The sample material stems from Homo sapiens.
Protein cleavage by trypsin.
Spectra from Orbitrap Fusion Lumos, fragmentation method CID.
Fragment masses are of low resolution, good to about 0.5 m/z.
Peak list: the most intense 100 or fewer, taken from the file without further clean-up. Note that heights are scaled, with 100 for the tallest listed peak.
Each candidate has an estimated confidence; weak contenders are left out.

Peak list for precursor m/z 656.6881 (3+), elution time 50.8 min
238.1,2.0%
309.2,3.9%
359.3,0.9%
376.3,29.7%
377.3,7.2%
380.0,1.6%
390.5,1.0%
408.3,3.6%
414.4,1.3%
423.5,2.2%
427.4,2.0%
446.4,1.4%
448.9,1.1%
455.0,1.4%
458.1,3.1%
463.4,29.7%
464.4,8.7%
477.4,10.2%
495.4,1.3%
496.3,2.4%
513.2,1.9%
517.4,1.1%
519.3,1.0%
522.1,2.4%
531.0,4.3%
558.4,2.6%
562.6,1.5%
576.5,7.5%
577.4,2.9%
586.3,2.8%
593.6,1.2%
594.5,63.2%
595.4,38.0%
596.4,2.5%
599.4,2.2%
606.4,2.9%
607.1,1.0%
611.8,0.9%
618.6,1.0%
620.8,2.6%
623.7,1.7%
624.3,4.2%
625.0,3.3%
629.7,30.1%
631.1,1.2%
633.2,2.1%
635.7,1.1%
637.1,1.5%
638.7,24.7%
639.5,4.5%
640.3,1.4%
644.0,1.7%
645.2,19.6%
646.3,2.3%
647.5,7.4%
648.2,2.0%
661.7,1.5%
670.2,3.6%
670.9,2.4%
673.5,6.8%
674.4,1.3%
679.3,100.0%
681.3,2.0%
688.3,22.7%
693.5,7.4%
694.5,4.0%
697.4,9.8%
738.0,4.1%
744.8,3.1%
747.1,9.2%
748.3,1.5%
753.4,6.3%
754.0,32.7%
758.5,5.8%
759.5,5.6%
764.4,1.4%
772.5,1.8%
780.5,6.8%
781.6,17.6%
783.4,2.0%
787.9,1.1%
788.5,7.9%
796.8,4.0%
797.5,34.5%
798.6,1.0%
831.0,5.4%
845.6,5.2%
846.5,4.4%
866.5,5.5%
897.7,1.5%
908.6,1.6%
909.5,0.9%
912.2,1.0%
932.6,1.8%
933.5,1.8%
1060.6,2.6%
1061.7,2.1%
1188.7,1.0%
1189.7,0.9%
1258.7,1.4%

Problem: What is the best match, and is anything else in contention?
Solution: [+229.1629]-EGTQLSSQQSVMSK[+229.1629] (99%)

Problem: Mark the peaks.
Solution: 376.3 (y1) | 377.3 (y1 13C) | 463.4 (y2) | 464.4 (y2 13C) | 531.0 (b8(2+)) | 594.5 (y3) | 629.7 (b10-18(2+)) | 638.7 (b10(2+)) | 645.2 (b4) | 646.3 (b4 13C) | 688.3 (b11(2+)) | 693.5 (y4) | 694.5 (y4 13C) | 753.4 (b12(2+)) | 758.5 (b5) | 780.5 (y5) | 845.6 (b6) | 1060.6 (b8) | 1061.7 (b8 13C)